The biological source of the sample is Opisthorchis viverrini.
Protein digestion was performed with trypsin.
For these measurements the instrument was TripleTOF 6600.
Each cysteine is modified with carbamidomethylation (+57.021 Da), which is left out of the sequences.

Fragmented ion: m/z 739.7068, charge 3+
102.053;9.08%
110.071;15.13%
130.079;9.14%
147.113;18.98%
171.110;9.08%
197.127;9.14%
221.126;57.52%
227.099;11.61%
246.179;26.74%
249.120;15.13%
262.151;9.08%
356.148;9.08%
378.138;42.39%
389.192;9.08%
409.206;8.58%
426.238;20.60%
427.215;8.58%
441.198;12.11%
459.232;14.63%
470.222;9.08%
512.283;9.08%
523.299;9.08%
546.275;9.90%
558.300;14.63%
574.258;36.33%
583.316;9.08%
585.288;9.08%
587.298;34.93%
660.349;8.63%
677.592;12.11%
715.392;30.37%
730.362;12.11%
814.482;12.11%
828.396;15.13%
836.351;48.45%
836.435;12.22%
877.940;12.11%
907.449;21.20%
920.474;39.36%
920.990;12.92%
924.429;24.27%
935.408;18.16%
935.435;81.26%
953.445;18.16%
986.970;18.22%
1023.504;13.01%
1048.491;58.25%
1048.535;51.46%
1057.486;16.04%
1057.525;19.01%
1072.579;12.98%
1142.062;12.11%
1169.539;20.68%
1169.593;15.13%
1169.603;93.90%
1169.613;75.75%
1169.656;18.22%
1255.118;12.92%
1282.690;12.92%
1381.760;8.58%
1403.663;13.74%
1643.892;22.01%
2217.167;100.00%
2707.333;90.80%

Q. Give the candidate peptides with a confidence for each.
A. (-17.03)-QEHPVFDVLPEEVKPDEVK, probability 99%

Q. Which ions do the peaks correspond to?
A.
| m/z | ion |
|---|---|
| 102.05 | E immonium |
| 110.07 | H immonium |
| 147.11 | y(1) |
| 197.13 | internal-PV |
| 227.10 | internal-PE |
| 246.18 | y(2) |
| 356.15 | internal-PEE |
| 378.14 | b(3) |
| 441.20 | internal-PDEV |
| 470.22 | internal-KPDE |
| 574.26 | b(5) |
| 585.29 | y(10)++ |
| 587.30 | y(5) |
| 715.39 | y(6) |
| 814.48 | y(7) |
| 836.35 | b(7) |
| 920.47 | y(16)++ |
| 920.99 | y(16)++ isotope |
| 935.44 | b(8) |
| 1048.49 | b(9) |
| 1072.58 | y(9) |
| 1169.60 | y(10) |
| 1282.69 | y(11) |
| 1381.76 | y(12) |
| 1403.66 | b(12) |
| 1643.89 | y(14) |

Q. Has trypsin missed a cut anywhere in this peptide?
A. There are none.

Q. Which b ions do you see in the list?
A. b3, b5, b7, b8, b9 and b12.

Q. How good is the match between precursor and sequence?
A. Calc. m/z 739.7073, error -0.7 ppm.